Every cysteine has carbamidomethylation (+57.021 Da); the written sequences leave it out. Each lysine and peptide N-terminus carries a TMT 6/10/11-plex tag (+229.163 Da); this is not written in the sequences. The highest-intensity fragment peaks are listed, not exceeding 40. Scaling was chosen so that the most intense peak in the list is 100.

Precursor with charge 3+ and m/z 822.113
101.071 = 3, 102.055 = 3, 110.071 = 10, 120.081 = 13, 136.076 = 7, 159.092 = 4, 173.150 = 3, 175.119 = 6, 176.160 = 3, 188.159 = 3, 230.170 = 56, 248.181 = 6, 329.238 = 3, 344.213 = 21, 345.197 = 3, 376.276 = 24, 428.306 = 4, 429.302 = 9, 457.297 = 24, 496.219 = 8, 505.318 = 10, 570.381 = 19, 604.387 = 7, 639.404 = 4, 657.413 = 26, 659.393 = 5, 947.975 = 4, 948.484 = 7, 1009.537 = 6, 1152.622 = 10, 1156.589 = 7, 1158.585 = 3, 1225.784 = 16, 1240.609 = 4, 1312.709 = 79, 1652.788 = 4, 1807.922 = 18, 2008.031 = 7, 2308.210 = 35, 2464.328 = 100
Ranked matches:
1) NIISPPWDFREFEVEK (99%)
Modifications: only the fixed ones | Elemental formula: C110[13C]8H176N24[15N]2O31 | Backbone bonds with an ion: 9 of 15 | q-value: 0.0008 | Taxon: Homo sapiens | Residues whose order the peaks leave open: P5-D8, F9-R10, E11-E13
Fragment annotation: imm. E 102.055; imm. F 120.081; imm. W 159.092; tag ion 230.170; b1 344.213; y1 376.276; a2 429.302; b2 457.297; internal-PPWD 496.219; y2 505.318; b3 570.381; y3 604.387; b4-18 639.404; b4 657.413; y13^2 947.975; y13^2+i 948.484; y6 1009.537; b8 1152.622; y8 1312.709; y12 1807.922; y14 2008.031; precursor 2464.328

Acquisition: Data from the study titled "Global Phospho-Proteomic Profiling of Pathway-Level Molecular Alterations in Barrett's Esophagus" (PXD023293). Organism of origin: Homo sapiens. Conditions of this sample: material: esophageal biopsy; multiplexed: Barrett's esophagus, paired adjacent normal and non-Barrett's control biopsies. Proteins were cut into peptides with trypsin. Which instrument? Q Exactive HF-X. Fragment m/z values are singly charged equivalents where a charge could be assigned, and as recorded otherwise.